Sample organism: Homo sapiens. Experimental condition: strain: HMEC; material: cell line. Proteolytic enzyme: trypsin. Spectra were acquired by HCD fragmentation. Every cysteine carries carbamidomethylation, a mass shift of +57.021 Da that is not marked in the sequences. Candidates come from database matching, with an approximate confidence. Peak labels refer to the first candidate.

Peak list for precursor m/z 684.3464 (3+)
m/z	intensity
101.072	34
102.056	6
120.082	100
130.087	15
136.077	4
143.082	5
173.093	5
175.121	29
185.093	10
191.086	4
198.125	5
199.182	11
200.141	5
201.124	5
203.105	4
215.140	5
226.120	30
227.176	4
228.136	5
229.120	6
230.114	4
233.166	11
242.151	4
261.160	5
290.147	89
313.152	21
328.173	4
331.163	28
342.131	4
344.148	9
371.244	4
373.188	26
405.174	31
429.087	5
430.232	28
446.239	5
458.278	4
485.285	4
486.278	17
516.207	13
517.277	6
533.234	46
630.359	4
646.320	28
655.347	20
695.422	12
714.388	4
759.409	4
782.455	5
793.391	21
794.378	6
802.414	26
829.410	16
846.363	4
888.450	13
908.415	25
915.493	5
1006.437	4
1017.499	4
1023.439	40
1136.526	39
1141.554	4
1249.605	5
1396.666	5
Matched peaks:
175.121  y1
290.147  y2
405.174  y3
533.234  y4
646.320  y5
793.391  y6
908.415  y7
1023.439  y8
1136.526  y9
1249.605  y10
1396.666  y11
203.105  b2
331.163  b3
430.232  b4
655.347  b6
802.414  b7
915.493  b8
516.207  y4-NH3
185.093  b2-H2O
313.152  b3-H2O
198.125  int(PQ-CO)
199.182  int(IL-CO)
200.141  int(QV-CO)
201.124  int(LD-CO)
226.120  int(PQ)
227.176  int(IL)
228.136  int(QV)
229.120  int(LD)
230.114  int(TQ)
233.166  int(FI-CO)
242.151  int(IQ)
261.160  int(FI)
344.148  int(LDD)
373.188  int(PQF)
714.388  int(PQFILD)
101.072  Q immonium
120.082  F immonium
Best match: TTQVPQFILDDFIQN[+0.9840]DR
Estimated probability: 99%
Error: +8.1 ppm; Explained intensity: 82%; Protein match: ATP-dependent RNA helicase A (DHX9, Q08211); Residues: 418-434; Protein's organism: Homo sapiens; Neutral mass: 2050.017 Da; Stretches of unproven order: P5-Q6